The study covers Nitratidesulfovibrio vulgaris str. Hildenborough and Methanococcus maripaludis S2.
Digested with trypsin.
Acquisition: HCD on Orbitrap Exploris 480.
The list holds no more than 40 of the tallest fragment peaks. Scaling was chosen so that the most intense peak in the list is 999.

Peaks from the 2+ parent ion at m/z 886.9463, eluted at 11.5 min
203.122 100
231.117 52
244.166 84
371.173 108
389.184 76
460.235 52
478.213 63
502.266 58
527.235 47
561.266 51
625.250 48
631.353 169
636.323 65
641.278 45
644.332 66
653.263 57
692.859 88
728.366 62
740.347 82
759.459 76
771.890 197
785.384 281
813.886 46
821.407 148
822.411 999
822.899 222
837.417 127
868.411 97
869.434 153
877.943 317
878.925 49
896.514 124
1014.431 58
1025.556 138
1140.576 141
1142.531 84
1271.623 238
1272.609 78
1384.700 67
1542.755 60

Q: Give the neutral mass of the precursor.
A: Computed: 1771.878 Da. Method: (m/z − 1.00728) × 2.

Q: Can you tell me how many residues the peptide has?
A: The peptide is 16 residues long.

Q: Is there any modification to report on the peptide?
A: No modifications to list.

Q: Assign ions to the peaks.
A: 631.35 (y6), 759.46 (y7 +K), 896.51 (y8 +H), 1025.56 (y9 +E), 1140.58 (y10 +D), 1271.62 (y11 +M), 636.32 (y11++), 1384.70 (y12 +I), 692.86 (y12++), 728.37 (y13++ +A), 1542.76 (y14 +S), 771.89 (y14++), 837.42 (y15++ +M), 231.12 (b2 +VM), 389.18 (b4 +SA), 502.27 (b5 +I), 1014.43 (b9), 1142.53 (b10 +K), 785.38 (b14++), 813.89 (b15++ +G), 371.17 (b4-H2O), 203.12 (a2), 877.94 (p-H2O++)

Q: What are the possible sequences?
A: VMSAIMDEHKGRVDGK
Est. probability: 0.99

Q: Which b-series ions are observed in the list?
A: b2, b4, b5, b9, b10, b14 and b15.

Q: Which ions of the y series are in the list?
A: y6, y7, y8, y9, y10, y11, y12, y13, y14 and y15.

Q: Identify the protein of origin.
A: GatB/Yqey family protein (DVU_1791, Q72B47, Nitratidesulfovibrio vulgaris), residues 121 to 136.

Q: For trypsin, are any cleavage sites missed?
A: It contains 2, located after K10 and R12.